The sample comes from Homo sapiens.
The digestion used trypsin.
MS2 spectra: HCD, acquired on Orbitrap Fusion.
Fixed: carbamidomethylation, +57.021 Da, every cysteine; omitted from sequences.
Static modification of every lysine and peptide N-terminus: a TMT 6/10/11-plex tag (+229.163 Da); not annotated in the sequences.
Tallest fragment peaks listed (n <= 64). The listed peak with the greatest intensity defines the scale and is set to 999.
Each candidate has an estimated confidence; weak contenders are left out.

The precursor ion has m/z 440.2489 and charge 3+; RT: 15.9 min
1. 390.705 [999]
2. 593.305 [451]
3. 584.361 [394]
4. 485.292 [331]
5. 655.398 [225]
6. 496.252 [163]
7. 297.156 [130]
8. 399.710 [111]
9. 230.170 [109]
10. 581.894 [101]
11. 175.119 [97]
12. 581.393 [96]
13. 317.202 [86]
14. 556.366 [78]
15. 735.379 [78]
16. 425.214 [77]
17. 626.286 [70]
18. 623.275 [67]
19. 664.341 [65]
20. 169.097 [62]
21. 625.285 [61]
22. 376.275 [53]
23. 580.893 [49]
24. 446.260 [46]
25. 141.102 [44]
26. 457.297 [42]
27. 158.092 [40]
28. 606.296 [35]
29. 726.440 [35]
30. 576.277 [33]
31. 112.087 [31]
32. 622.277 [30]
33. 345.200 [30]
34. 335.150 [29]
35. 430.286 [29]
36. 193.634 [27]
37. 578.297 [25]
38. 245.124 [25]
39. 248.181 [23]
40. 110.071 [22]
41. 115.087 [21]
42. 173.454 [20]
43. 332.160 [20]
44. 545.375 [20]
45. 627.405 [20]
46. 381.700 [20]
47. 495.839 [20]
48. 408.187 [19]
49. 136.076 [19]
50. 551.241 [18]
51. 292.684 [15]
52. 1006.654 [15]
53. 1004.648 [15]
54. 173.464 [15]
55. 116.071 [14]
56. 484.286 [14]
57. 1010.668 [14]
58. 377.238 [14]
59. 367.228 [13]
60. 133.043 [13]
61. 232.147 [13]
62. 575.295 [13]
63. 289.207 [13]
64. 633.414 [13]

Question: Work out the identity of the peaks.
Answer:
112.09 imm. R-NH3
136.08 imm. Y
141.10 int(PA-CO)
158.09 y_1-NH3
169.10 int(PA)
175.12 y_1
230.17 intact tag
245.12 y_2-NH3
289.21 a_1
297.16 y_5^2+
317.20 b_1
332.16 int(PAY)
408.19 y_3-NH3
425.21 y_3
457.30 a_3
485.29 b_3
496.25 y_4
556.37 a_4
575.30 y_5-H2O
576.28 y_5-NH3
584.36 b_4
593.31 y_5
627.41 a_5
655.40 b_5
664.34 y_6
726.44 b_6
735.38 y_7

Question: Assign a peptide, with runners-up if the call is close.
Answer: SPAVAAPAYSR
ID confidence: confident, 99%

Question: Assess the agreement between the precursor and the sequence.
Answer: The calculated m/z is 440.2487, so the error is +0.4 ppm.

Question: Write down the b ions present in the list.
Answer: b1, b3, b4, b5 and b6.

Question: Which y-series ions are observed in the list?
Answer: y1, y3, y4, y5, y6 and y7.